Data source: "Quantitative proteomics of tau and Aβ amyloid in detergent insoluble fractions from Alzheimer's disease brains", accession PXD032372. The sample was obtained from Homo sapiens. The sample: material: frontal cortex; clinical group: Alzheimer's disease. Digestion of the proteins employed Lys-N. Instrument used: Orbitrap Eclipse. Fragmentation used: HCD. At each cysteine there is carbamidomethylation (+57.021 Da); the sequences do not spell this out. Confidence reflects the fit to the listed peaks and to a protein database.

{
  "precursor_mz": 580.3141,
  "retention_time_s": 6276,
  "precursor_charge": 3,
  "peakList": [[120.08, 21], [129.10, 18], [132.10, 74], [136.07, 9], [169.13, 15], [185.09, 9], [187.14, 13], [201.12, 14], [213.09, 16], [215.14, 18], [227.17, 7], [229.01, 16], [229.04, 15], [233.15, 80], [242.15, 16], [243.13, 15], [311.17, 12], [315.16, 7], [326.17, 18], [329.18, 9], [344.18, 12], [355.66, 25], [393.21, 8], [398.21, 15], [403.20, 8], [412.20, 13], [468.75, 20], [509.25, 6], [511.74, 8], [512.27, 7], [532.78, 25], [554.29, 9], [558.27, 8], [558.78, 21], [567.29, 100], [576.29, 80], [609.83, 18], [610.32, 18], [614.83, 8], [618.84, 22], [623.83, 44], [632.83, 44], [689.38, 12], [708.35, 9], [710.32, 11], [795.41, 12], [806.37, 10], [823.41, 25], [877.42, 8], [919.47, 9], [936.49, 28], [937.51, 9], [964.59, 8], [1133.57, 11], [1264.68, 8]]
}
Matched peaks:
132.10 y1
233.15 y2
710.32 b6
355.66 b6++
823.41 b7
412.20 b7++
936.49 b8
468.75 b8++
532.78 b9++
576.29 b10++
1264.68 b11
632.83 b11++
689.38 b12++
215.14 y2-H2O
344.18 y3-H2O
806.37 b7-NH3
403.20 b7-H2O++
919.47 b8-NH3
1133.57 b10-H2O
567.29 b10-H2O++
623.83 b11-H2O++
795.41 b14-H2O++
201.12 SI internal
227.17 IL internal
242.15 LQ internal
243.13 LE internal
311.17 LQS-H2O internal
329.18 LQS internal
Sequence: KNEHNSILQSLLETL [0.99]
Chemical formula: C75H127N21O26
Calculated monoisotopic mass: 1737.9261 Da
Mass error: -3.2 ppm
Organism: Homo sapiens
Measured neutral mass: 1737.920 Da
Order not shown by the fragments: K1-S6